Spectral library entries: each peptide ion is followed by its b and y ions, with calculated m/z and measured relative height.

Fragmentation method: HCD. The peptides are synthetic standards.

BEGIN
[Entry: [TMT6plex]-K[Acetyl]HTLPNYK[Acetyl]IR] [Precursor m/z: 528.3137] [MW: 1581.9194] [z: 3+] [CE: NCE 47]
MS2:
175.119 37 = y1
269.171 70 = b2(2+)
288.203 12 = y2
311.190 14 = y4(2+)
319.695 33 = b3(2+)
376.237 2 = b4(2+)
400.276 100 = b1
458.309 14 = y3
537.335 56 = b2
621.372 26 = y4
638.382 13 = b3
735.415 38 = y5
832.468 72 = y6
945.552 3 = y7
END

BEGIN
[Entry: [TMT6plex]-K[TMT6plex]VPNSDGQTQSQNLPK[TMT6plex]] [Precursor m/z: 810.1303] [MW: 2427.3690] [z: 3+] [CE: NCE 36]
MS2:
237.168 2 = y2(2+)
294.218 4 = b1(2+)
343.752 7 = b2(2+)
376.276 12 = y1
449.300 4 = b4(2+)
473.328 100 = y2
492.816 3 = b5(2+)
550.329 32 = b6(2+)
578.840 6 = b7(2+)
586.413 13 = y3
587.428 15 = b1
642.869 20 = b8(2+)
686.497 16 = b2
693.393 14 = b9(2+)
700.456 13 = y4
757.422 14 = b10(2+)
800.938 8 = b11(2+)
828.514 6 = y5
864.968 6 = b12(2+)
897.592 3 = b4
915.546 13 = y6
921.989 9 = b13(2+)
978.531 4 = b14(2+)
984.624 1 = b5
1043.605 4 = y7
1099.651 7 = b6
1144.652 3 = y8
1156.673 3 = b7
1284.731 5 = b8
1329.732 2 = y10
1385.779 2 = b9
1513.838 1 = b10
END

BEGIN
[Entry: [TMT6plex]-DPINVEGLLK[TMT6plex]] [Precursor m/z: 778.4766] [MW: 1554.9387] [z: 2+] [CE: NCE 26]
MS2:
345.197 100 = b1
376.276 31 = y1
442.250 4 = b2
489.360 16 = y2
555.334 14 = b3
602.444 4 = y3
606.382 9 = y9(2+)
659.465 25 = y4
669.377 12 = b4
768.445 16 = b5
788.508 24 = y5
887.576 11 = y6
897.488 19 = b6
954.509 4 = b7
1001.619 15 = y7
1067.593 10 = b8
1180.677 16 = b9
1211.756 66 = y9
END

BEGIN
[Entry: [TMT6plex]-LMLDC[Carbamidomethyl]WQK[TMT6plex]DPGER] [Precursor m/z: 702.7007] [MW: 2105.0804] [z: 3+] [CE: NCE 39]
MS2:
175.119 15 = y1
343.254 10 = b1
458.236 100 = y4
474.295 8 = b2
587.379 3 = b3
702.406 10 = b4
767.420 1 = b8(2+)
824.933 15 = b9(2+)
862.436 2 = b5
1176.574 1 = b7
END

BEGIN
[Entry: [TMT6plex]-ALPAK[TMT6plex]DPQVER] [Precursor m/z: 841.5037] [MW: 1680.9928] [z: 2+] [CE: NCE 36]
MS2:
175.119 10 = y1
301.207 18 = b1
403.230 1 = y3
414.291 18 = b2
527.837 5 = b6(2+)
582.381 1 = b4
628.341 100 = y5
634.862 5 = y9(2+)
640.392 3 = b8(2+)
689.927 2 = b9(2+)
691.404 2 = y10(2+)
754.448 6 = b10(2+)
939.639 3 = b5
1054.666 51 = b6
1268.716 17 = y9
1381.800 4 = y10
1507.888 2 = b10
END

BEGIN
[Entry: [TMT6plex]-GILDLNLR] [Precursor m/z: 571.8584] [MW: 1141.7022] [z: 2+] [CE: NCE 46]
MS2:
175.119 58 = y1
287.192 24 = b1
288.203 7 = y2
400.276 31 = b2
402.246 4 = y3
513.360 16 = b3
515.330 49 = y4
628.387 100 = b4
630.357 5 = y5
741.471 12 = b5
743.441 4 = y6
855.514 11 = b6
856.525 5 = y7
END

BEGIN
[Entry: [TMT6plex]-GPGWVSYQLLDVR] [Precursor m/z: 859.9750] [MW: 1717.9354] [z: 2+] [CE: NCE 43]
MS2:
175.119 39 = y1
274.187 100 = y2
287.192 14 = b1
384.244 2 = b2
389.214 4 = y3
441.266 10 = b3
615.382 2 = y5
627.345 23 = b4
726.414 13 = b5
743.441 1 = y6
813.446 13 = b6
906.504 2 = y7
976.509 6 = b7
993.536 6 = y8
1092.605 3 = y9
1104.568 7 = b8
1217.652 2 = b9
1432.758 3 = y12
END

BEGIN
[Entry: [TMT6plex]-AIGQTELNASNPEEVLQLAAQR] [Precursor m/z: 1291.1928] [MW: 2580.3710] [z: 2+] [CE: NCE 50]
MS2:
175.119 25 = y1
301.207 100 = b1
303.178 5 = y2
374.215 5 = y3
414.291 33 = b2
445.252 7 = y4
471.313 25 = b3
558.336 5 = y5
599.371 26 = b4
686.394 3 = y6
700.419 13 = b5
799.478 3 = y7
829.462 22 = b6
898.547 4 = y8
942.546 6 = b7
1027.589 3 = y9
1056.589 7 = b8
1127.626 2 = b9
1253.685 3 = y11
END

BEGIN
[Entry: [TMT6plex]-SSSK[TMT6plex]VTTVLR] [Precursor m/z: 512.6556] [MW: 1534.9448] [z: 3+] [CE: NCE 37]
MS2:
175.119 100 = y1
288.203 5 = y2
317.202 5 = b1
404.234 5 = b2
424.766 23 = b4(2+)
474.300 18 = b5(2+)
488.319 5 = y4
491.266 3 = b3
524.824 21 = b6(2+)
566.866 11 = y8(2+)
575.348 79 = b7(2+)
589.367 10 = y5
610.382 20 = y9(2+)
624.882 52 = b8(2+)
681.424 33 = b9(2+)
688.435 7 = y6
1048.640 4 = b6
1149.688 8 = b7
END

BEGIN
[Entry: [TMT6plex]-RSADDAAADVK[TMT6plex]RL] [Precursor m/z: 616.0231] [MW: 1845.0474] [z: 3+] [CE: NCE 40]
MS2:
288.203 5 = y2
330.187 19 = b4(2+)
372.768 100 = y4(2+)
386.271 17 = b1
387.701 41 = b5(2+)
423.219 11 = b6(2+)
430.282 9 = y5(2+)
458.738 13 = b7(2+)
465.800 4 = y6(2+)
494.256 6 = b8(2+)
536.837 56 = y8(2+)
551.770 25 = b9(2+)
594.351 27 = y9(2+)
659.367 36 = b4
730.899 16 = y12(2+)
744.529 10 = y4
774.394 46 = b5
779.933 17 = b11(2+)
1072.668 5 = y8
1102.533 32 = b9
END

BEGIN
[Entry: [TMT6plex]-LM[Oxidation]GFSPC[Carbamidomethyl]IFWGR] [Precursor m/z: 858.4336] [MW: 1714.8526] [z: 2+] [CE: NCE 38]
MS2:
175.119 44 = y1
232.140 19 = y2
343.254 100 = b1
418.220 20 = y3
468.231 2 = y7(2+)
490.290 9 = b2
547.311 5 = b3
565.288 18 = y4
678.372 8 = y5
694.380 10 = b4
781.412 27 = b5
838.403 3 = y6
935.456 40 = y7
1022.488 18 = y8
1038.495 11 = b7
1151.579 6 = b8
1169.556 9 = y9
1226.578 31 = y10
1298.647 3 = b9
1373.613 3 = y11
END